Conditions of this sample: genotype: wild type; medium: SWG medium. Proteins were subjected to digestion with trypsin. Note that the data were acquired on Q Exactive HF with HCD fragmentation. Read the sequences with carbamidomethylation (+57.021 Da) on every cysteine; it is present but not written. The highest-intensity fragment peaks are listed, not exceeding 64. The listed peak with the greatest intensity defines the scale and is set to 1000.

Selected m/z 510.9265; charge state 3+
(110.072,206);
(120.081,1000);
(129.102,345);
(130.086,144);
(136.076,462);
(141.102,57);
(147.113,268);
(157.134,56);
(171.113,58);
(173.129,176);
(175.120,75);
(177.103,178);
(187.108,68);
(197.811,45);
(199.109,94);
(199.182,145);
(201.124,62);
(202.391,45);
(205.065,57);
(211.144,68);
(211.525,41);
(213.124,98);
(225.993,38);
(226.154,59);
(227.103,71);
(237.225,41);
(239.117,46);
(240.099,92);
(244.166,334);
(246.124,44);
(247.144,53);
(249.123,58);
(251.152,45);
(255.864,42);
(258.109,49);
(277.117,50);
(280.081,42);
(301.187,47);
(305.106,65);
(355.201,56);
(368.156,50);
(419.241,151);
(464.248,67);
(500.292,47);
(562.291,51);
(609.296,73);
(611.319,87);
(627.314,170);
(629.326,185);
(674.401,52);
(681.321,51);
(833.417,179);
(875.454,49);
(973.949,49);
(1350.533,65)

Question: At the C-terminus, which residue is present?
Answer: K = lysine.

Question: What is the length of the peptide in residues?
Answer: 13 residues.

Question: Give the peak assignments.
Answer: imm. F (120.081), imm. Y (136.076), y1-H2O (129.102), y2 (244.166), y1 (147.113), y5 (629.326), y7 (833.417), b5 (627.314), y1-NH3 (130.086), b2-NH3 (213.124), internal-EQ-H2O (240.099), y5-H2O (611.319), b4 (464.248), y2-H2O (226.154), internal-TF (249.123), y3-NH3 (355.201), b6-NH3 (681.321), internal-FE (277.117), internal-EQ (258.109)

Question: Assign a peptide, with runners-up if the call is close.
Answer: KTFSYAGFEQQPK, 99%

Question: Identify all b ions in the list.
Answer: b4 and b5.

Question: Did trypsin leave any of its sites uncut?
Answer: 1, after K1.

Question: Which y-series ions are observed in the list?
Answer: y1, y2, y5 and y7.

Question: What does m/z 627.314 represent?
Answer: m/z 627.314 is b5: the first 5 residues (KTFSY), charge 1+.